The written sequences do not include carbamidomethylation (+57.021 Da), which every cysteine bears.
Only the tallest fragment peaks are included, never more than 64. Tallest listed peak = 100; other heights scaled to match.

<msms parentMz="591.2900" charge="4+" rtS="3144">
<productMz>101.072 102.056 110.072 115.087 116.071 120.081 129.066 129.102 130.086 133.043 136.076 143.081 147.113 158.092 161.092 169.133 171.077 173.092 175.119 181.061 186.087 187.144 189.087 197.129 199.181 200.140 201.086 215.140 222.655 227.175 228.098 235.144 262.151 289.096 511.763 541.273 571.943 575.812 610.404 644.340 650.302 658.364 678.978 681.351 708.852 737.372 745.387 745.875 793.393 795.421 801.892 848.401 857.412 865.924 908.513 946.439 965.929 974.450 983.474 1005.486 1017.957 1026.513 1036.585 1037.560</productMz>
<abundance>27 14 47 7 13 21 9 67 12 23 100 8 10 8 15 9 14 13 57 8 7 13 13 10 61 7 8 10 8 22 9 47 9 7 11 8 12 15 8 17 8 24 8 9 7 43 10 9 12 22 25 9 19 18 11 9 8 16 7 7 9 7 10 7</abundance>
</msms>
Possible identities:
1. LLTSGCQEGEHKACFAELRR, 0.99
Calculated monoisotopic mass: 2361.1318 Da | Share of listed intensity explained: 55% | Protein: 2'-5'-oligoadenylate synthase 3 (OAS3, Q9Y6K5) | Residues: 569-588 | Neutral mass: 2361.131 Da | Residues the ladder does not order: G5-C6, A13-E17, L18-R19
Interpreted peaks: 101.072: immonium Q, 102.056: immonium E, 110.072: immonium H, 120.081: immonium F, 133.043: immonium C(cam), 158.092: y(1)-NH3, 161.092: internal TS-CO, 171.077: internal TS-H2O, 173.092: internal AE-CO, 175.119: y(1), 187.144: internal LT-CO, 189.087: internal TS, 197.129: internal LT-H2O, 199.181: a(2), 200.140: internal KA, 201.086: internal AE, 215.140: internal LT, 222.655: y(3)²⁺, 227.175: b(2), 289.096: internal CQ, 511.763: y(8)²⁺, 575.812: y(9)²⁺, 644.340: y(10)²⁺, 678.978: y(17)³⁺, 708.852: y(11)²⁺, 737.372: y(12)²⁺, 801.892: y(13)²⁺, 857.412: y(14)-NH3²⁺, 865.924: y(14)²⁺, 946.439: b(9), 965.929: y(16)-NH3²⁺, 974.450: y(16)²⁺, 1005.486: y(8)-NH3, 1017.957: y(17)²⁺

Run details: The sample comes from Homo sapiens. Primary human peripheral blood mononuclear cells were activated inflammatorily, and some were further treated with dexamethasone to study proteome changes caused by inflammation and counter-regulation by the drug. This dataset holds the cytoplasmic protein fractions of stimulated cells from three donors, each measured in several parts with duplicate injections. Enzymatic digestion was performed using trypsin. How were the ions fragmented? By HCD.